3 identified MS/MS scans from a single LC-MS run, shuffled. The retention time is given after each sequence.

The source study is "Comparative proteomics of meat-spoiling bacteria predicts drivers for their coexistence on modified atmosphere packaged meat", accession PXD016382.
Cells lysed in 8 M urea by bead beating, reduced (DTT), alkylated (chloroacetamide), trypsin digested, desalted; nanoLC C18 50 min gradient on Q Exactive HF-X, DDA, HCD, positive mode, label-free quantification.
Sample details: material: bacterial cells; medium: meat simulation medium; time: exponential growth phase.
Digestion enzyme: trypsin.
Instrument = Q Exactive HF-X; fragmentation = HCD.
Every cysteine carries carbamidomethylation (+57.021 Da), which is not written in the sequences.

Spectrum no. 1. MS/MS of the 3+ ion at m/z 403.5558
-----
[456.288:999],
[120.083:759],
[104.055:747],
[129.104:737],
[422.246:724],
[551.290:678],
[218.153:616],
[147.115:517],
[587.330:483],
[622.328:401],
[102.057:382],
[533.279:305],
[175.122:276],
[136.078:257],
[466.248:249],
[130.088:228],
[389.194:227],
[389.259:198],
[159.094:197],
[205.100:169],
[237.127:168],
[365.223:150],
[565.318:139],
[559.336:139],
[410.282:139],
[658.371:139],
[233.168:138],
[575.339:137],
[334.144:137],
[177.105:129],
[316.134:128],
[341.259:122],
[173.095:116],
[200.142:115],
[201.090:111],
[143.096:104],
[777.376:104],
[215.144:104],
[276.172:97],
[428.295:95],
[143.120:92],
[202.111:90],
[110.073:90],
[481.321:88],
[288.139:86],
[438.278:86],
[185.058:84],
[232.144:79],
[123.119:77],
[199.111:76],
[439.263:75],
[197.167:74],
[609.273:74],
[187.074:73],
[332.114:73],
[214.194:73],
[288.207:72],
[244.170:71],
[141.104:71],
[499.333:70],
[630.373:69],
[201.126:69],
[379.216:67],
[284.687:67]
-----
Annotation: 147.115 (y1+) | 218.153 (y2+) | 365.223 (y3+) | 422.246 (y4+) | 551.290 (y5+) | 622.328 (y6+) | 341.259 (b3+) | 456.288 (b4+) | 587.330 (b5+) | 658.371 (b6+) | 129.104 (y1-H2O+) | 130.088 (y1-NH3+) | 200.142 (y2-H2O+) | 201.126 (y2-NH3+) | 533.279 (y5-H2O+) | 438.278 (b4-H2O+) | 439.263 (b4-NH3+) | 214.194 (a2+) | 428.295 (a4+) | 559.336 (a5+) | 630.373 (a6+) | 173.095 (internal-AE-CO) | 177.105 (internal-GF-CO) | 187.074 (internal-EG) | 201.090 (internal-AE) | 205.100 (internal-GF) | 316.134 (internal-EGF-H2O) | 334.144 (internal-EGF) | 102.057 (imm. E) | 104.055 (imm. M) | 120.083 (imm. F)
Call: KIVDMAEGFAK
Confidence: 0.99
Other possibilities: none close
RT: 41.1 min

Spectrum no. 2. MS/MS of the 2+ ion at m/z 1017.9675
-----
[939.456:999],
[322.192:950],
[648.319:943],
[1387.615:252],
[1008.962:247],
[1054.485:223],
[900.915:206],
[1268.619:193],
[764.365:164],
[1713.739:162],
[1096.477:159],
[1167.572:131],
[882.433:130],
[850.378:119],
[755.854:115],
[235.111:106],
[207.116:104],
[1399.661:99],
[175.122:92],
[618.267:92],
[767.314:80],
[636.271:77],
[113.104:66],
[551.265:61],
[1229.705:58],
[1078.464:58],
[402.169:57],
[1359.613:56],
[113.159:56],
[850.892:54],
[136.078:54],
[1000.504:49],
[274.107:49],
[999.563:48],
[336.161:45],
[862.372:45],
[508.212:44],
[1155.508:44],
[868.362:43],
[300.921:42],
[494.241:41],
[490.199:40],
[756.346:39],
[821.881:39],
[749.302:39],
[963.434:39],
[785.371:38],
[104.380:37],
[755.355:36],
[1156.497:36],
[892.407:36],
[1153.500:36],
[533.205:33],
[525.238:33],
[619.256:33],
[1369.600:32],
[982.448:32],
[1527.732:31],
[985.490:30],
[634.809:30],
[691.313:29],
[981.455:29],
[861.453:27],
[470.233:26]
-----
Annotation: 175.122 (y1+) | 322.192 (y2+) | 494.241 (y4+) | 551.265 (y5+) | 648.319 (y6+) | 882.433 (y8+) | 939.456 (y9+) | 470.233 (y9++) | 1054.485 (y10+) | 1167.572 (y11+) | 1268.619 (y12+) | 634.809 (y12++) | 1399.661 (y13+) | 1527.732 (y14+) | 764.365 (y14++) | 821.881 (y15++) | 900.915 (y17++) | 982.448 (y18++) | 235.111 (b2+) | 336.161 (b3+) | 508.212 (b5+) | 636.271 (b6+) | 767.314 (b7+) | 868.362 (b8+) | 981.455 (b9+) | 1096.477 (b10+) | 1153.500 (b11+) | 1387.615 (b13+) | 1713.739 (b17+) | 755.355 (y14-H2O++) | 755.854 (y14-NH3++) | 892.407 (y17-NH3++) | 490.199 (b5-H2O+) | 749.302 (b7-H2O+) | 963.434 (b9-H2O+) | 1078.464 (b10-H2O+) | 1369.600 (b13-H2O+) | 207.116 (a2+) | 1359.613 (a13+) | 1008.962 (precursor-H2O++) | 274.107 (internal-TGD) | 402.169 (internal-TGDQ) | 136.078 (imm. Y)
Call: AYTGDQMTLDGPHPGGDFR
Confidence: 0.99
Other possibilities: none close
RT: 41.7 min

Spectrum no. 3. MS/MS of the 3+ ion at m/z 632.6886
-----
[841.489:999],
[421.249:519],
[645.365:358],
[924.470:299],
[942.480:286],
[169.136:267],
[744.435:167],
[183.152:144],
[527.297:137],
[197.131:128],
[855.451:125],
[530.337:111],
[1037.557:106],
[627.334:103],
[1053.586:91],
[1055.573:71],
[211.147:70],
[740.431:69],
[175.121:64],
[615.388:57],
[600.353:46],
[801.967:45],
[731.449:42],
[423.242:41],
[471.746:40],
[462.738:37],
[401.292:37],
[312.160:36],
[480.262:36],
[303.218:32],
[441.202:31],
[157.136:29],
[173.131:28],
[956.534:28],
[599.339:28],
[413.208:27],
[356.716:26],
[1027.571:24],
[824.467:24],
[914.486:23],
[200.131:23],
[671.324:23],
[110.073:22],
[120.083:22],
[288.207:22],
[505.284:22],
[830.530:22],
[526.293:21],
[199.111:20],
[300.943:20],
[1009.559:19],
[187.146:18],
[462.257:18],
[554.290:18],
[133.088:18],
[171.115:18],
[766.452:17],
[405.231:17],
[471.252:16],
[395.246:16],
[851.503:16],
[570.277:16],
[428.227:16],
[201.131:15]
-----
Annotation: 175.121 (y1+) | 288.207 (y2+) | 401.292 (y3+) | 530.337 (y4+) | 645.365 (y5+) | 744.435 (y6+) | 841.489 (y7+) | 421.249 (y7++) | 423.242 (b4+) | 480.262 (b5+) | 627.334 (b6+) | 855.451 (b8+) | 428.227 (b8++) | 942.480 (b9+) | 471.746 (b9++) | 1055.573 (b10+) | 824.467 (y7-NH3+) | 405.231 (b4-H2O+) | 462.257 (b5-H2O+) | 924.470 (b9-H2O+) | 462.738 (b9-H2O++) | 1037.557 (b10-H2O+) | 157.136 (a2+) | 395.246 (a4+) | 599.339 (a6+) | 914.486 (a9+) | 1027.571 (a10+) | 169.136 (internal-PV-CO) | 183.152 (internal-IP-CO) | 197.131 (internal-PV) | 211.147 (internal-IP) | 312.160 (internal-PVD) | 413.208 (internal-DSIP) | 441.202 (internal-PVDE) | 471.252 (internal-DEIL) | 554.290 (internal-PVDEI) | 110.073 (imm. H) | 120.083 (imm. F)
Call: ALTHGFLDSIPVDEILR
Confidence: 0.99
Other possibilities: none close
RT: 60.3 min